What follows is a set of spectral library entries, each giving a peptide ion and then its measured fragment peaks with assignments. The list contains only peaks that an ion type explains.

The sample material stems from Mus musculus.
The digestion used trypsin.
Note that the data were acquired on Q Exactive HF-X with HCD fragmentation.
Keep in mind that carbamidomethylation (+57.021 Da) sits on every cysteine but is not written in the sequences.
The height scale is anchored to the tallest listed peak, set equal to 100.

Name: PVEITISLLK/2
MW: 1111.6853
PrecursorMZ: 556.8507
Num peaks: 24
129.102 8 y1-H2O
130.086 5 y1-NH3
147.113 12 y1
169.134 100 a2
197.129 45 b2
201.124 3 int IS
215.139 2 int IT
229.118 3 int VE
260.197 7 y2
326.171 29 b3
373.281 3 y3
411.262 3 a4
415.257 3 int ITIS
439.256 8 b4
460.313 11 y4
522.294 3 b5-H2O
573.399 6 y5
674.445 21 y6
722.408 3 b7-H2O
740.419 2 b7
787.529 20 y7
898.560 6 y8-H2O
916.572 65 y8
1015.640 21 y9
Posterior probability: 0.99